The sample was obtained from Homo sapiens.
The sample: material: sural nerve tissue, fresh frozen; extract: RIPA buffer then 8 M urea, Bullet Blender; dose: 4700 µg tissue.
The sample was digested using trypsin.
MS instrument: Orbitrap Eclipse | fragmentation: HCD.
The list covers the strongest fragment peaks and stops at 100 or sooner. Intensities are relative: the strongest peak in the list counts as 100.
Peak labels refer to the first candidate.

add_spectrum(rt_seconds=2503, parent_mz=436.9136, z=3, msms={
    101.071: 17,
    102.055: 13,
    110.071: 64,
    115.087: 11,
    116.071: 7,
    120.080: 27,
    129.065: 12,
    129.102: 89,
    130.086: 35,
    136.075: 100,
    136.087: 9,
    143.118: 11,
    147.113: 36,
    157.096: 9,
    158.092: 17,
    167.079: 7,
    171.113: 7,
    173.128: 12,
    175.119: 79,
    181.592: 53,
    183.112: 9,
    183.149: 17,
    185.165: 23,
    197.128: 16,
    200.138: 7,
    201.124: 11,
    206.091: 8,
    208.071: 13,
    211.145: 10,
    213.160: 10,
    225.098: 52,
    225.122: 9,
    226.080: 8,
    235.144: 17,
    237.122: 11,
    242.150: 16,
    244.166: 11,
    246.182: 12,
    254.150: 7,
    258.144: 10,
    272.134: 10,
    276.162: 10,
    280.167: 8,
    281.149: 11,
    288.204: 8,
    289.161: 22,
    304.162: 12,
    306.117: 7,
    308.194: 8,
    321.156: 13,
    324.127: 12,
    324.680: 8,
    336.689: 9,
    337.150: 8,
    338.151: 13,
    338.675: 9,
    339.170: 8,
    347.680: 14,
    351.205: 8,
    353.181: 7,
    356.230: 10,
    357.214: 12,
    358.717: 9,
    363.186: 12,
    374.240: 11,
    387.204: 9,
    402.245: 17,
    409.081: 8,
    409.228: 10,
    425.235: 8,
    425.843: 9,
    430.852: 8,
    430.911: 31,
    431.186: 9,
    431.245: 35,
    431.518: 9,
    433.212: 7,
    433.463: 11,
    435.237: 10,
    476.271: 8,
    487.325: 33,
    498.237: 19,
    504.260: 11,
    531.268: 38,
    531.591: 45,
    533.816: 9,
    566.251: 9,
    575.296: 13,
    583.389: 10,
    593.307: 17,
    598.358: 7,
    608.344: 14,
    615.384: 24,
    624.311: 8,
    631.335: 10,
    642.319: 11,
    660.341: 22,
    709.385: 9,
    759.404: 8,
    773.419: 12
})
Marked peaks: 101.071 is imm. Q, 110.071 is imm. H, 129.102 is y1-H2O, 130.086 is y1-NH3, 147.113 is y1, 225.098 is b2, 244.166 is y4(2+), 246.182 is y2, 308.194 is y5(2+), 338.675 is b7-H2O(2+), 347.680 is b7(2+), 356.230 is y3-H2O, 357.214 is y3-NH3, 358.717 is y6(2+), 374.240 is y3, 430.911 is precursor-H2O(3+), 431.245 is precursor-NH3(3+), 435.237 is b4, 487.325 is y4, 504.260 is b5-H2O, 533.816 is y10-H2O(2+), 575.296 is b6-H2O, 593.307 is b6, 598.358 is y5-NH3, 615.384 is y5
Proposed peptide: SHPLSATQIQVK - secure
Modified residues: none
Formula: C57H97N17O18
Calculated monoisotopic mass: 1307.7197 Da
Error: -0.6 ppm
Bonds covered: 8 of 11
Organism: Homo sapiens
Observed mass: 1307.719 Da
Specificity: one end was not made by the enzyme